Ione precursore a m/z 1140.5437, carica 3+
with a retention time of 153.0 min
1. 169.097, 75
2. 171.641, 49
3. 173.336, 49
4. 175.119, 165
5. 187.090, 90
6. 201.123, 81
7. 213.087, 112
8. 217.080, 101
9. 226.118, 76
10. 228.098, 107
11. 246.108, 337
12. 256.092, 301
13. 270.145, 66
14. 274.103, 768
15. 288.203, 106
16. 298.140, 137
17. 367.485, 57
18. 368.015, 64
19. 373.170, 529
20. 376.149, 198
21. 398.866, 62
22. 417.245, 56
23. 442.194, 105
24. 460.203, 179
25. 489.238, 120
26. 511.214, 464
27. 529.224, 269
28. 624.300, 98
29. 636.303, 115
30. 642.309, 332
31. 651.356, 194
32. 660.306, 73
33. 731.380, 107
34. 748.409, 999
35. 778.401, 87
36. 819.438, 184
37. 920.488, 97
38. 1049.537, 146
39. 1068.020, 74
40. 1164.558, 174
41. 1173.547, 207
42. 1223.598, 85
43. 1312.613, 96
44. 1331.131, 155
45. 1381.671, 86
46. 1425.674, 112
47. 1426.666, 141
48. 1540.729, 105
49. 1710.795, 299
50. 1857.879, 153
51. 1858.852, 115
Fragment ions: y1 (175.119), y2 (288.203), y3 (417.245), y5 (651.356), y6 (748.409), y7 (819.438), y8 (920.488), y9 (1049.537), y10 (1164.558), y12 (1425.674), y15 (1710.795), y16 (1857.879), y20++ (1173.547), y23++ (1331.131), b2 (274.103), b3 (373.170), b4 (460.203), y6-NH3 (731.380), b2-H2O (256.092), b4-H2O (442.194), b5-H2O (529.224), b6-H2O (642.309), a2 (246.108), int(AP) (169.097), int(SI) (201.123), int(PD) (213.087), int(SE) (217.080), int(TAP) (270.145), int(PDY) (376.149), int(PDYLF) (636.303), y12 isotope (1426.666)
Candidate: (cam)-SEVSSIVSEVPDYLFGLDNFDETAPPHELR - 0.75
Neutral mass: 3418.609 Da

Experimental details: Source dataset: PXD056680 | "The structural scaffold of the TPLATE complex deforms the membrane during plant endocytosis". The sample derives from Arabidopsis thaliana. The protease here was trypsin.